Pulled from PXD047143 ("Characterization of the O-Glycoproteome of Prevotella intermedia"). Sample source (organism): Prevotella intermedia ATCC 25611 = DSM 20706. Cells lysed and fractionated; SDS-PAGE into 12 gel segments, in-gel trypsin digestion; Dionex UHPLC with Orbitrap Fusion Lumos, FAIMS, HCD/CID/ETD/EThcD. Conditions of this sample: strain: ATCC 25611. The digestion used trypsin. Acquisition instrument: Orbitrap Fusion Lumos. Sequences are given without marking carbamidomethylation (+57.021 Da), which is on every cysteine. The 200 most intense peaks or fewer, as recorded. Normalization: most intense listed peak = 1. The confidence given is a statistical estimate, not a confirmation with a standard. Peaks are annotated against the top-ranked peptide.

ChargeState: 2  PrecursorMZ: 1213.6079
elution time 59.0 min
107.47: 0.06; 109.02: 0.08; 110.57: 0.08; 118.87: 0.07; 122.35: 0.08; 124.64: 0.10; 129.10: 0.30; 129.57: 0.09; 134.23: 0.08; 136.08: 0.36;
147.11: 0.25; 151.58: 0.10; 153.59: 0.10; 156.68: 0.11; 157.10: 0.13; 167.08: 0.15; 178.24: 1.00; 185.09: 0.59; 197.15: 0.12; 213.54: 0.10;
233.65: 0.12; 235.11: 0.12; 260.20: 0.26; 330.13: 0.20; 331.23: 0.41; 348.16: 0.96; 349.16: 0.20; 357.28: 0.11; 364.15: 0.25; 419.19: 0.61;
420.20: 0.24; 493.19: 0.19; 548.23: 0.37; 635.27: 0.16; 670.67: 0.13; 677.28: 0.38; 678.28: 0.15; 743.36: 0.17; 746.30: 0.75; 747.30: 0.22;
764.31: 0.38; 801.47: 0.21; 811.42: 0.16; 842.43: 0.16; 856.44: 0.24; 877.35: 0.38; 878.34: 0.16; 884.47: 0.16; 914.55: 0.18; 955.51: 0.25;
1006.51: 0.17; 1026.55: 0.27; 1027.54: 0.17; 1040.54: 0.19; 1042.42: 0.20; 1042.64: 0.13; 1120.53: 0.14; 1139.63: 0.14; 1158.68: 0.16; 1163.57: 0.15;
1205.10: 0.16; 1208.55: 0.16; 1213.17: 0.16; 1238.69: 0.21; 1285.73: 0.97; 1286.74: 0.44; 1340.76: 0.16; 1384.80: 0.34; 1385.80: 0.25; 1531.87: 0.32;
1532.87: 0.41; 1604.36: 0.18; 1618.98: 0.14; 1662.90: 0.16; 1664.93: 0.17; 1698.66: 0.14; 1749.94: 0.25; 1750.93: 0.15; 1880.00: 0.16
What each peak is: 147.11 (y1 +K) | 260.20 (y2 +L) | 331.23 (y3 +A) | 801.47 (y7) | 914.55 (y8 +L) | 1042.64 (y9 +K) | 1285.73 (y12 +GAD) | 1384.80 (y13 +V) | 1531.87 (y14 +F) | 1662.90 (y15 +M) | 1749.94 (y16 +S) | 185.09 (b2 +[+42.0106]-AA) | 348.16 (b3 +Y) | 419.19 (b4 +A) | 548.23 (b5 +E) | 677.28 (b6 +E) | 764.31 (b7 +S) | 1042.42 (b9 +MF) | 129.10 (y1-H2O) | 167.08 (b2-H2O) | 746.30 (b7-H2O) | 877.35 (b8-H2O) | 157.10 (a2) | 1205.10 (parent-NH3++) | 235.11 (int AY) | 330.13 (int AEE) | 364.15 (int YAE) | 493.19 (int YAEE) | 136.08 (immonium Y) | 349.16 (b3 isotope) | 420.20 (b4 isotope) | 678.28 (b6 isotope) | 747.30 (b7-H2O isotope) | 1286.74 (y12 isotope) | 1385.80 (y13 isotope) | 1532.87 (y14 isotope)
Top candidate: [+42.0106]-AAYAEESMFVGADKLEELVALK
P(correct): 90%
Elemental formula: C109H172N24O36S; Mass error: -3.1 ppm; Share of listed intensity explained: 63%; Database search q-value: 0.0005; Stretches of unproven order: A1-A2, G11-D13, E16-V19